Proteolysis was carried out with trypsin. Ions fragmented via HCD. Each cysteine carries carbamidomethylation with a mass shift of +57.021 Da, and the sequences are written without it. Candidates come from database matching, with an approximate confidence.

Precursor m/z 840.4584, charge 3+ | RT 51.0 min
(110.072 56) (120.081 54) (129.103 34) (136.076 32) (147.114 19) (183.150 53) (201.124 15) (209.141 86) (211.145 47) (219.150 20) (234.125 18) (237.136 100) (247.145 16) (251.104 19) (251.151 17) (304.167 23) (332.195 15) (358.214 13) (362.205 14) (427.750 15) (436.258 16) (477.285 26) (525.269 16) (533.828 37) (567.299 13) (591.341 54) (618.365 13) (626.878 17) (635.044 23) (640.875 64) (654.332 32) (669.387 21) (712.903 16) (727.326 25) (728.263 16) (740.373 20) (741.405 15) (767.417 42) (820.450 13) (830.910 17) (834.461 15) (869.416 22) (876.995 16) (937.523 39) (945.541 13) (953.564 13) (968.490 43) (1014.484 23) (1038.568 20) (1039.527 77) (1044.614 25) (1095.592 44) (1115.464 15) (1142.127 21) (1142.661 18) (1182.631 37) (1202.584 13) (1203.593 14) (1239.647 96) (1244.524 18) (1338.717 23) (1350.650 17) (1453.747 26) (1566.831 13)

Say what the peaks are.
- 237.136: b2+
- 1239.647: y13+
- 209.141: a2+
- 640.875: b11++
- 110.072: H immonium
- 591.341: b10++
- 120.081: F immonium
- 1095.592: y11+
- 767.417: y7+
- 937.523: y9+
- 533.828: b9++
- 1182.631: y12+
- 129.103: y1-H2O+
- 654.332: y6+
- 1453.747: y15+
- 477.285: b8++
- 1338.717: y14+
- 669.387: b12++
- 1142.127: y22++
- 1038.568: y10+
- 219.150: internal-VF-CO
- 147.114: y1+
- 712.903: b13++
- 247.145: internal-VF
- 436.258: y4+
- 876.995: b17++
- 201.124: y2-NH3+
- 427.750: b7++
- 834.461: prec-H2O+++
- 1566.831: y16+
- 567.299: y5+
- 820.450: b16++
- 953.564: b8+

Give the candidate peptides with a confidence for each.
HVFKDKVVLDVGSGTGILSMFAAK
Posterior probability: 0.99

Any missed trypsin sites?
2 left uncut: after K4 and K6.